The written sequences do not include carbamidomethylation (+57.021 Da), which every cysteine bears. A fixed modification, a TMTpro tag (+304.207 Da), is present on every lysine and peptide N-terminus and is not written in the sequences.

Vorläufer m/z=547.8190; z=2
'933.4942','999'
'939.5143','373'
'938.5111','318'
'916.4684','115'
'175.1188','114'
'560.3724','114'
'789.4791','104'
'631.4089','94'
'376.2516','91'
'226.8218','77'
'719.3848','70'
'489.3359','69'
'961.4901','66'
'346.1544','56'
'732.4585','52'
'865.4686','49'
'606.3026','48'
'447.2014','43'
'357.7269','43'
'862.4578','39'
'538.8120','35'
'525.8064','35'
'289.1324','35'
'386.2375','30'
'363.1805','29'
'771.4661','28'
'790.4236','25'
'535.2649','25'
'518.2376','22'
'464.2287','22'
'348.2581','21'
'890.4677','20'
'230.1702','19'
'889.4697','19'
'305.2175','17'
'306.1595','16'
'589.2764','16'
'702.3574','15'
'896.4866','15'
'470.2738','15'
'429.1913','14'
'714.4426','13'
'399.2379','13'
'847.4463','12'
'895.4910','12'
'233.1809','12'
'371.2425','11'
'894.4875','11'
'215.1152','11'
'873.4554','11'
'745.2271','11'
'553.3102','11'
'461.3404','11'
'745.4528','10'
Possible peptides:
1. ALAATGMR | secure
Formula: C40[13C]7H84N12[15N]2O13S
Theoretical neutral mass: 1093.6239 Da
Precursor error: -0.4 ppm
Matched intensity: 32%
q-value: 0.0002
Protein match: Small ribosomal subunit protein uS11 (rpsK, Q6MJ34)
Protein positions: 100-107
Organism: Bdellovibrio bacteriovorus
Neutral mass: 1093.623 Da
Marked peaks: y1 (175.12); y2-NH3 (289.13); y2 (306.16); y3-NH3 (346.15); a1 (348.26); y3 (363.18); b1 (376.25); y4-NH3 (447.20); a2 (461.34); y4 (464.23); b2 (489.34); y5-NH3 (518.24); y5 (535.26); p-H2O++ (538.81); b3 (560.37); y6-NH3 (589.28); y6 (606.30); b4 (631.41); y7-NH3 (702.36); b5-H2O (714.44); y7 (719.38); b5 (732.46); b6-H2O (771.47); b6 (789.48)

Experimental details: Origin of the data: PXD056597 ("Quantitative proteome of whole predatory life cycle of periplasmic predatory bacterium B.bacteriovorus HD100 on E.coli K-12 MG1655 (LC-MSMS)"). Species: Bdellovibrio bacteriovorus HD100. Experimental condition: strain: HD100 and K-12 MG1655; material: cell pellet; genotype: wild type; medium: Ca/HEPES buffer. Digested with trypsin. Instrument for these spectra: Orbitrap Fusion Lumos.